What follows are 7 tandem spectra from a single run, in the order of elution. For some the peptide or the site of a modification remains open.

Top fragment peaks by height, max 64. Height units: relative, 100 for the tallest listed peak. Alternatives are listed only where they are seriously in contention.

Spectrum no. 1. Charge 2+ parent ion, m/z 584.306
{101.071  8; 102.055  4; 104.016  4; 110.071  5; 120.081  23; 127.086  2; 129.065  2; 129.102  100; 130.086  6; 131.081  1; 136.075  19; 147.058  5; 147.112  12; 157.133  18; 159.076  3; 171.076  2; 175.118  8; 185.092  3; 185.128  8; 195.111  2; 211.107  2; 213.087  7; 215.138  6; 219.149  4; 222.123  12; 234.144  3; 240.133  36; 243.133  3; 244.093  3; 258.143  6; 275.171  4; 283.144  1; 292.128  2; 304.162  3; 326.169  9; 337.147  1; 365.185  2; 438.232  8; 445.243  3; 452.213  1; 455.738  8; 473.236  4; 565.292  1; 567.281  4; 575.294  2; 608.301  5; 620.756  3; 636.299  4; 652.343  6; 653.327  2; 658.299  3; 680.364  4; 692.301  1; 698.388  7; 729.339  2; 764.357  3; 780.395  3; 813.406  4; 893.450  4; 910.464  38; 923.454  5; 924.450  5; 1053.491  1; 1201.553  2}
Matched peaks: 101.07 Q immonium, 102.06 a1, 120.08 F immonium, 129.10 y1-H2O, 130.09 y1-NH3, 136.08 Y immonium, 147.11 y1, 240.13 b2-H2O, 258.14 b2, 275.17 y2, 326.17 internal PDI, 438.23 y3, 452.21 b4-H2O, 455.74 y7(2+), 473.24 internal PDIF, 565.29 b5-H2O, 575.29 precursor-H2O(2+), 636.30 internal PDIFY, 698.39 y5, 764.36 internal PDIFYQ, 813.41 y6, 893.45 b7, 910.46 y7
Ranking:
1. EKPDIFYQK, firm
Modified residues: none
Explained intensity: 66%
Taxon: Homo sapiens

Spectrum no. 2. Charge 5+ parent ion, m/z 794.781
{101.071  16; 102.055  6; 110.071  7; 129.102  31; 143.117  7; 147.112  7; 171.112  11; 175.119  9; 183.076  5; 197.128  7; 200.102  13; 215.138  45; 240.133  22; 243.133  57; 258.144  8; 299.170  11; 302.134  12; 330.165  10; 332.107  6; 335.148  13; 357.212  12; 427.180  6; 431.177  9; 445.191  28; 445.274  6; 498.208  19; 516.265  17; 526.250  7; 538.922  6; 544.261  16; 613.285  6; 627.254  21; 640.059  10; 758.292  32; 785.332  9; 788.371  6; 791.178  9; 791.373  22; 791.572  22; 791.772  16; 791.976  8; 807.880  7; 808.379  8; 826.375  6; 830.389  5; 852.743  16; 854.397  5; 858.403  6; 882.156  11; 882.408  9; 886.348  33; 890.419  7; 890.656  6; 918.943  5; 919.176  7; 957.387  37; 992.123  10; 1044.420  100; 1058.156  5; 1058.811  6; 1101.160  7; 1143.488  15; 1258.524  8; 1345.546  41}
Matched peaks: 101.07 Q immonium, 102.06 a1, 110.07 H immonium, 129.10 y1-H2O, 147.11 y1, 240.13 b2-H2O, 258.14 b2, 357.21 b3, 445.27 y4, 538.92 y14(3+), 791.18 precursor-H2O(5+), 791.37 precursor-NH3(5+), 791.57 precursor-NH3(5+) isotope, 791.77 precursor-NH3(5+) 2nd isotope, 791.98 precursor-NH3(5+) 3rd isotope, 807.88 y14(2+), 808.38 y14(2+) isotope, 830.39 y7-H2O, 852.74 y22(3+), 1058.16 y27(3+), 1101.16 y28(3+)
Ranking:
1. EKVAQLEAQC(cam)QEPC(cam)KDTVQIHDITGKDC(cam)QDIANK, tentative

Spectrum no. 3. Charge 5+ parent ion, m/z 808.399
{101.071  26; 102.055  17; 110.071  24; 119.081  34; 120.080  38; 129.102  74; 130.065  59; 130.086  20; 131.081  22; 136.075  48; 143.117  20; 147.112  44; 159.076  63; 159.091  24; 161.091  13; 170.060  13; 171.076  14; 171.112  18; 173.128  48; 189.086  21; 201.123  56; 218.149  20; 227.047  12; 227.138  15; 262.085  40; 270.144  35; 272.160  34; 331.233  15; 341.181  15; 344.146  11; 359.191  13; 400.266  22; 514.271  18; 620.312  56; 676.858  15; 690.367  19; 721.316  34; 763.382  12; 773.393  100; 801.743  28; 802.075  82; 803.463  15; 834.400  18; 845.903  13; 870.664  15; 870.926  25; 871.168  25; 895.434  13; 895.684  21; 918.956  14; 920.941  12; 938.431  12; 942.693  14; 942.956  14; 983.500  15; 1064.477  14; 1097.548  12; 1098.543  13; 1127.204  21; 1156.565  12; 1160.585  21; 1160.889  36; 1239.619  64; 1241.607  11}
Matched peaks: 101.07 Q immonium, 102.06 E immonium, 110.07 H immonium, 120.08 F immonium, 129.10 y1-H2O, 130.09 y1-NH3, 131.08 a2, 136.08 Y immonium, 147.11 y1, 159.08 b2, 272.16 b3, 331.23 y3, 341.18 b4-H2O, 359.19 b4, 514.27 y9(2+), 620.31 y11(2+), 676.86 y12(2+), 690.37 y6, 1156.57 y20(2+), 1239.62 y11
Ranking:
1. TGLSTVTSSFYSHTEKPNISYQQELPDSHLTEEALK, good
Modified residues: none
Explained intensity: 37%
Taxon: Homo sapiens

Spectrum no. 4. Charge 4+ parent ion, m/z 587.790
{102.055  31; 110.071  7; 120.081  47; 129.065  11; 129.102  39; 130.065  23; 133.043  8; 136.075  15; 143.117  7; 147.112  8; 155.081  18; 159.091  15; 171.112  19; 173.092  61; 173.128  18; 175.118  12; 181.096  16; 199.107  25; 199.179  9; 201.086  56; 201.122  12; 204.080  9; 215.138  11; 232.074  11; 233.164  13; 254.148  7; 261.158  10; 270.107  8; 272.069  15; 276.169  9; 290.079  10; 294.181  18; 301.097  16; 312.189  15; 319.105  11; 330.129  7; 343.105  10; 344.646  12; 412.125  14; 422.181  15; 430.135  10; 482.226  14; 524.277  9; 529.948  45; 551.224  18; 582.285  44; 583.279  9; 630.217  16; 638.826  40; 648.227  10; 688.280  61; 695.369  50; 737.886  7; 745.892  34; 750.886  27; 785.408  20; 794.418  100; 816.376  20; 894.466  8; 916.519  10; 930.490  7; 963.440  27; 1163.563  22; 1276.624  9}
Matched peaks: 102.06 E immonium, 110.07 H immonium, 120.08 F immonium, 133.04 C(cam) immonium, 171.11 internal PT-CO, 173.09 a2, 173.13 internal SI-CO, 175.12 y1, 181.10 internal PT-H2O, 199.11 internal PT, 201.09 b2, 201.12 internal SI, 204.08 internal C(cam)A-CO, 215.14 internal TL, 232.07 internal C(cam)A, 233.16 internal LF-CO, 261.16 internal LF, 272.07 internal EC(cam)-H2O, 276.17 internal FK, 290.08 internal EC(cam), 294.18 internal IPT-H2O, 301.10 internal C(cam)AS-H2O, 312.19 internal IPT, 319.11 internal C(cam)AS, 330.13 b3, 344.65 y5(2+), 422.18 y3, 482.23 y7(2+), 529.95 y13(3+), 551.22 y4, 582.29 y9(2+), 630.22 b6-H2O, 638.83 y10(2+), 648.23 b6, 688.28 y5, 695.37 y11(2+), 745.89 y12(2+), 785.41 y13-H2O(2+), 794.42 y13(2+), 816.38 y6, 963.44 y7, 1163.56 y9
Ranking:
1. AEEC(cam)ASIPTLLSLFKHEC(cam)SR, firm
Modified residues: carbamidomethylation on C4 and carbamidomethylation on C18
Explained intensity: 78%
Taxon: Homo sapiens

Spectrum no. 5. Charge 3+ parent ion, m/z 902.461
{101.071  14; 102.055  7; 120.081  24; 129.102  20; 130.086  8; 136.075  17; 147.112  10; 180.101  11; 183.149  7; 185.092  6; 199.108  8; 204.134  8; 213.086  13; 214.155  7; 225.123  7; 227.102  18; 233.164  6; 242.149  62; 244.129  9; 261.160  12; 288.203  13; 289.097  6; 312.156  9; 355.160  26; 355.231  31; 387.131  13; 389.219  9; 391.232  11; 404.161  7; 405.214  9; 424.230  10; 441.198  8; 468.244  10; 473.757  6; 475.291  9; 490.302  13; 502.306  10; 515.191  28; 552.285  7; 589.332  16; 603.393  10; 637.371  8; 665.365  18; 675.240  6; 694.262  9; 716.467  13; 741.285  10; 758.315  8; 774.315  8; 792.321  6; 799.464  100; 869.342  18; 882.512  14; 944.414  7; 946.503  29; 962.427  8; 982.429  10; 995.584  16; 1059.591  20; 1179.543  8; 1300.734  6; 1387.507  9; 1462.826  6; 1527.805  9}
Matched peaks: 101.07 Q immonium, 102.06 E immonium, 120.08 F immonium, 129.10 y1-H2O, 130.09 y1-NH3, 136.08 Y immonium, 147.11 y1, 199.11 internal PE-CO, 214.16 a2, 225.12 b2-NH3, 227.10 internal PE, 233.16 internal LF-CO, 242.15 b2, 261.16 internal LF, 289.10 internal C(cam)Q, 355.16 internal QPE, 355.23 b3, 387.13 internal PEC(cam), 389.22 internal QLF, 391.23 y7-H2O(2+), 468.24 internal PEQI, 473.76 y8(2+), 475.29 y4, 502.31 b4, 515.19 internal PEC(cam)Q, 552.29 internal QLFY, 589.33 y5, 637.37 a5, 665.37 b5, 741.29 internal PEC(cam)QPE, 799.46 y7, 946.50 y8, 995.58 y9-CH4SO, 1059.59 y9, 1179.54 b9, 1300.73 y11, 1462.83 y13-CH4SO
Ranking:
1. LQLFYPEC(cam)QPEQILM(ox)PINSQLK, firm
Modified residues: carbamidomethylation on C8 and oxidation on M15
Explained intensity: 71%
Taxon: Homo sapiens

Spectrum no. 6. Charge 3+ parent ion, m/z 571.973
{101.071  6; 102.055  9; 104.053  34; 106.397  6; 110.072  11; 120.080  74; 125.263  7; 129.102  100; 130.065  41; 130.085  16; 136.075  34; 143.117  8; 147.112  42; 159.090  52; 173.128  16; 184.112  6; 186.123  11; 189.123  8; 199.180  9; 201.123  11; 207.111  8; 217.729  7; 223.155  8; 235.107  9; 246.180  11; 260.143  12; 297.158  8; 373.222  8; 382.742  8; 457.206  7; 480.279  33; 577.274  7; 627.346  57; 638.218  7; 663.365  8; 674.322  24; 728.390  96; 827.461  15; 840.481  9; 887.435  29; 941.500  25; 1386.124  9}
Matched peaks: 104.05 M immonium, 120.08 F immonium, 129.10 y1-H2O, 130.09 y1-NH3, 147.11 y1, 159.09 W immonium, 173.13 internal VT-CO, 201.12 internal VT, 207.11 internal FS-CO, 235.11 internal FS, 246.18 y2, 260.14 b2, 373.22 b3, 480.28 y4, 627.35 y5, 674.32 b5, 728.39 y6, 827.46 y7, 887.44 b7, 941.50 y8
Ranking:
1. MKLDWVNVTFSFVK, firm
Modified residues: none
Explained intensity: 74%
Taxon: Homo sapiens

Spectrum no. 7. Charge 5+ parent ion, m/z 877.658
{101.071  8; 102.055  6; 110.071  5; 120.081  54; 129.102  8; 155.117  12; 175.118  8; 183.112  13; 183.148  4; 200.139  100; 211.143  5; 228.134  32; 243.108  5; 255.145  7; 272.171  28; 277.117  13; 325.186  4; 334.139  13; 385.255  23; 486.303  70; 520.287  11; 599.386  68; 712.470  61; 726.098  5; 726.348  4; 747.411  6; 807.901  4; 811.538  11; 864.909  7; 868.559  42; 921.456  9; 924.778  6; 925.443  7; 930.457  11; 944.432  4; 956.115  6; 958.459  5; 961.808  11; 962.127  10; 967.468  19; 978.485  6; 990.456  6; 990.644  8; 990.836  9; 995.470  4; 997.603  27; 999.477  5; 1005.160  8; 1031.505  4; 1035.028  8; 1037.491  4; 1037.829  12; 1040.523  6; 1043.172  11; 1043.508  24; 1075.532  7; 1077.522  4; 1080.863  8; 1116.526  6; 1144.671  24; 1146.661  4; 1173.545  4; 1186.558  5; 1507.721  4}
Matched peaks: 101.07 Q immonium, 102.06 E immonium, 110.07 H immonium, 120.08 F immonium, 175.12 y1, 183.15 internal LP-CO, 200.14 a2, 211.14 internal LP, 228.13 b2, 243.11 internal NQ, 255.15 y2-NH3, 272.17 y2, 277.12 internal FE, 325.19 b3, 334.14 internal FEG, 385.26 y3, 486.30 y4, 520.29 internal PITAH, 599.39 y5, 712.47 y6, 747.41 b7, 811.54 y7, 868.56 y8, 978.49 b18(2+), 997.60 y9, 1035.03 b19(2+), 1043.17 b28(3+), 1043.51 b28(3+) isotope, 1080.86 b29(3+), 1144.67 y10
Ranking:
1. NLPITAHPEVFGLHENADITKDNQETNQLFEGVLLTLPR, good
Modified residues: none
Explained intensity: 74%
Taxon: Homo sapiens

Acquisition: Material from Homo sapiens was analysed. Sample conditions: material: ejaculated spermatozoa. Protein cleavage by trypsin. Fragmentation: HCD.